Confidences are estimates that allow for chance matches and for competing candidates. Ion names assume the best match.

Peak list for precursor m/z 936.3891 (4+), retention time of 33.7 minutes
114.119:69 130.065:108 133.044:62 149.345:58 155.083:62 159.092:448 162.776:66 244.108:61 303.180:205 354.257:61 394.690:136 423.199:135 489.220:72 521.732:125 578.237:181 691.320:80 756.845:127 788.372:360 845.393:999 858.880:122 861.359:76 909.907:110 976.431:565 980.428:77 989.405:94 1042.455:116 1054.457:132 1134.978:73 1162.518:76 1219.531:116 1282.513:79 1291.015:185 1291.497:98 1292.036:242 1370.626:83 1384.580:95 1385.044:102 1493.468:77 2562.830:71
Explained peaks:
ion	m/z
y2	303.180
y4	578.237
y5	691.320
y6	788.372
y6++	394.690
y7	845.393
y7++	423.199
y8	976.431
y9	1162.518
y10	1219.531
b9	1042.455
b9++	521.732
b14++	756.845
b16++	858.880
b23++	1291.015
b18-H2O++	980.428
b23-NH3++	1282.513
int. GP	155.083
int. GW	244.108
immonium C(cam)	133.044
immonium W	159.092
Leading candidate: KVC[Carbamidomethyl]AHGTC[Carbamidomethyl]QPSSQAGFTC[Carbamidomethyl]EC[Carbamidomethyl]QEGWMGPLC[Carbamidomethyl]DQR (90%)
PTMs: carbamidomethylation on C3, carbamidomethylation on C8, carbamidomethylation on C18, carbamidomethylation on C20 and carbamidomethylation on C29
Molecular formula: C151H232N48O52S6
Calculated mass: 3741.5309 Da
Precursor mass error: -1.0 ppm
Cleavages seen: 11 of 31
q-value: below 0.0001
Source protein: Slit homolog 2 protein (SLIT2, O94813)
Protein positions: 1339-1370
Measured neutral mass: 3741.527 Da
Residues the ladder does not order: K1-Q9, P10-A14, G15-F16, T17-E22, C29-D30, Q31-R32

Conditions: Organism: Homo sapiens. The sample: material: cell lysate affinity pull-down. Proteins were cut into peptides with trypsin. Recorded with HCD fragmentation (instrument: Q Exactive Plus).